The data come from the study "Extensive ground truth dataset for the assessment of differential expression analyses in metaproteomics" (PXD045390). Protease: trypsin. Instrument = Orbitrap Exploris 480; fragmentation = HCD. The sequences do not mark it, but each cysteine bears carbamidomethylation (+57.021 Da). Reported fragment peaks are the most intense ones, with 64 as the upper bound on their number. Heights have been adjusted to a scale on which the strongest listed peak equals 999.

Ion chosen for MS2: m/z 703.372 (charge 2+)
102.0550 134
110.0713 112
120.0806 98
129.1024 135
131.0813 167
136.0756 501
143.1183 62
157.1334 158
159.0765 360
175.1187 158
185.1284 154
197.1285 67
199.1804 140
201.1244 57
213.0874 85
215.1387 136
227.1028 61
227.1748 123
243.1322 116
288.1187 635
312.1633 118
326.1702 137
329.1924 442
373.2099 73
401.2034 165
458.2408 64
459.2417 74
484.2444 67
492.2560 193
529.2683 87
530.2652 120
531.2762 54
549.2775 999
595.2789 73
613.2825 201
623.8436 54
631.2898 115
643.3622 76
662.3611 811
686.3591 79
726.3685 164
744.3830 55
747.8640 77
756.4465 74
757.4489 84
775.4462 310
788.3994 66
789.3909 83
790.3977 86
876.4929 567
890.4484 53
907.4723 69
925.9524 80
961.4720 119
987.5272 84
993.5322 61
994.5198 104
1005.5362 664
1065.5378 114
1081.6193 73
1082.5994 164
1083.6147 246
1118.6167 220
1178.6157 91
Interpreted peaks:
102.0550: imm E
131.0813: a2
136.0756: imm Y
159.0765: b2
175.1187: y1
197.1285: internal-TI-H2O
199.1804: internal-IL-CO
215.1387: internal-TI
227.1748: internal-IL
243.1322: internal-EI
288.1187: b3
312.1633: y3-NH3
329.1924: y3
373.2099: a4
401.2034: b4
492.2560: y4
549.2775: y5
613.2825: b6-H2O
631.2898: b6
662.3611: y6
726.3685: b7-H2O
744.3830: b7
775.4462: y7
876.4929: y8
987.5272: y9-H2O
1005.5362: y9
1118.6167: y10
Ranked matches: {"SAEIETILGYPGR": 0.99}
Formula: C62H100N16O21
Bonds covered: 10 of 12
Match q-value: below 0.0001
Observed mass: 1404.729 Da
Order not fixed by the main ion series: S1-A2, P11-G12